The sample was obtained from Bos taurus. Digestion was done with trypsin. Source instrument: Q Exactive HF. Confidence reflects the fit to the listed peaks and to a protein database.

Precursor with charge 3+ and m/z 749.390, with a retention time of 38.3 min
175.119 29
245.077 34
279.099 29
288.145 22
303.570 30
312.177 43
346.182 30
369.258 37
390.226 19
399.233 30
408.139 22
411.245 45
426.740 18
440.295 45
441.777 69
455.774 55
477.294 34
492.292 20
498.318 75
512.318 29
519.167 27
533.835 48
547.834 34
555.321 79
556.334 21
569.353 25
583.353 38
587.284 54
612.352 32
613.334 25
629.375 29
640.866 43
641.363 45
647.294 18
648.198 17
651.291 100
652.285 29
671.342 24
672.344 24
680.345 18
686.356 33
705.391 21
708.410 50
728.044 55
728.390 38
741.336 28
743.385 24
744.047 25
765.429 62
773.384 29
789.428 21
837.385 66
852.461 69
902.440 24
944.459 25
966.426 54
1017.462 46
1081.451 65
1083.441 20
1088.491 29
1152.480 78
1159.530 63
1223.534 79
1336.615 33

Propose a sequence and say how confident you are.
RIVAN[Deamidated]GKGILAADESVGTM[Oxidation]GNR
Est. probability: 98%

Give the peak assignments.
m/z 175.119: y1
m/z 245.077: DE internal
m/z 346.182: y3
m/z 369.258: b3
m/z 390.226: b8-H2O²⁺
m/z 399.233: b8²⁺
m/z 440.295: b4
m/z 455.774: b9²⁺
m/z 512.318: b10²⁺
m/z 547.834: b11²⁺
m/z 555.321: b5
m/z 583.353: b12²⁺
m/z 587.284: y6-CH4SO
m/z 612.352: b6
m/z 640.866: b13²⁺
m/z 641.363: b13²⁺ isotope
m/z 651.291: y6
m/z 686.356: y7-CH4SO
m/z 705.391: b14²⁺
m/z 743.385: precursor-H2O³⁺
m/z 773.384: y8-CH4SO
m/z 789.428: b16-H2O²⁺
m/z 837.385: y8
m/z 966.426: y9
m/z 1081.451: y10
m/z 1088.491: y11-CH4SO
m/z 1152.480: y11
m/z 1159.530: y12-CH4SO
m/z 1223.534: y12
m/z 1336.615: y13

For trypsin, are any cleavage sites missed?
Number missed: 2, directly after R1 and K7.

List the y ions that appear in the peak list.
y1, y3, y6, y8, y9, y10, y11, y12 and y13.